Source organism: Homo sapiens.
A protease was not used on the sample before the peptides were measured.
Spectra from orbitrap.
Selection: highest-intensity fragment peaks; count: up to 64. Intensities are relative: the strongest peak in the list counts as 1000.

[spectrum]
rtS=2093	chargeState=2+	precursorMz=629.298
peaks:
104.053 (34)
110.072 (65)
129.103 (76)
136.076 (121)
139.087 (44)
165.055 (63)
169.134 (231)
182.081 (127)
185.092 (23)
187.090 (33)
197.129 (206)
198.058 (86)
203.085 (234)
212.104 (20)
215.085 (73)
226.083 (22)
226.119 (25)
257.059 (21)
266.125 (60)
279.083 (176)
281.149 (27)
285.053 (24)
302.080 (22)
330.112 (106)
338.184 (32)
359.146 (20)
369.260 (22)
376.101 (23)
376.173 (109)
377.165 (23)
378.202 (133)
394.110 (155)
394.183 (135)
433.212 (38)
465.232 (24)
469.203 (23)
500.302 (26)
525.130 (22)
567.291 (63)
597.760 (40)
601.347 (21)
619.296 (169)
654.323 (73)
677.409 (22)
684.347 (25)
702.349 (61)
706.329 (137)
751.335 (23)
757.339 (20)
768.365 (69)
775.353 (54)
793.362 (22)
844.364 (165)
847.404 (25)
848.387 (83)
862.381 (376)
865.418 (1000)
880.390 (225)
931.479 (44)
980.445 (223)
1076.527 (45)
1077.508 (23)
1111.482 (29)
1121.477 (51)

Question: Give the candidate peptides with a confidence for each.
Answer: HQQPQSSSPVY
Estimated probability: 99%

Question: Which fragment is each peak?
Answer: 182.081 -> y1+, 281.149 -> y2+, 378.202 -> y3+, 465.232 -> y4+, 266.125 -> b2+, 394.183 -> b3+, 619.296 -> b5+, 706.329 -> b6+, 793.362 -> b7+, 880.390 -> b8+, 376.173 -> b3-H2O+, 775.353 -> b7-H2O+, 862.381 -> b8-H2O+, 110.072 -> immonium H, 136.076 -> immonium Y
Probable co-eluting peptide: M(ox)MDPNSTQRY/2 at m/z 629.76, with 279.083 -> b2+, 338.184 -> y2+, 394.110 -> b3+, 567.291 -> y4+, 654.323 -> y5+, 768.365 -> y6+, 865.418 -> y7+, 980.445 -> y8+, 1111.482 -> y9+